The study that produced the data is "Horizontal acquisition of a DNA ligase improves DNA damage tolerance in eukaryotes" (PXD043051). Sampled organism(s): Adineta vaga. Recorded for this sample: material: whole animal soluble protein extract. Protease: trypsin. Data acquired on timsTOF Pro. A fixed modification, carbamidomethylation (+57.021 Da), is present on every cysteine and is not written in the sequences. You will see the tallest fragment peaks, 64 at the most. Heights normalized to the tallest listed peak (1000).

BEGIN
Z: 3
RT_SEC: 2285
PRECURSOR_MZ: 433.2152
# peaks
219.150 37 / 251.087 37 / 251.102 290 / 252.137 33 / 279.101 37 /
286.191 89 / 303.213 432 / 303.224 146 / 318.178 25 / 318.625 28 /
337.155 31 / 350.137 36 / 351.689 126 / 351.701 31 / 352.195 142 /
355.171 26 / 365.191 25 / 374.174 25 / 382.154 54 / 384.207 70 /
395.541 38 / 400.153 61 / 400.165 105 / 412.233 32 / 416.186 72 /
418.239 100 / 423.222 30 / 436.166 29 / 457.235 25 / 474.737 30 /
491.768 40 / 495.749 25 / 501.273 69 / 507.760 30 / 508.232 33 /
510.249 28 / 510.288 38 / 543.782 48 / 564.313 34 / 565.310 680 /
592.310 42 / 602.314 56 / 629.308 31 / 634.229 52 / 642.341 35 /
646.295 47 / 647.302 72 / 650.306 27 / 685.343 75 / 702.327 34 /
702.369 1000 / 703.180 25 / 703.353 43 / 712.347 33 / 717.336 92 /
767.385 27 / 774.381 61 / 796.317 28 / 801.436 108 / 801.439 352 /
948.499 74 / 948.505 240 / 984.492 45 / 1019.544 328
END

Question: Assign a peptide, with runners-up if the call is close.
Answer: {"DYAFVHFDKR": "confident, 99%"}

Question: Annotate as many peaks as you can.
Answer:
- a2, 251.102
- b2, 279.101
- y2-NH3, 286.191
- y2, 303.213
- b3, 350.137
- y5^2, 351.689
- internal HFD, 400.165
- y3, 418.239
- y8-H2O^2, 501.273
- y4, 565.310
- y5-NH3, 685.343
- y5, 702.369
- y6, 801.436
- y7, 948.505
- y8, 1019.544

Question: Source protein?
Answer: RRM domain-containing protein (EDS130_LOCUS8856, A0A813YCM3, Adineta ricciae), residues 388 to 397 (other genes whose proteins hold it: 15).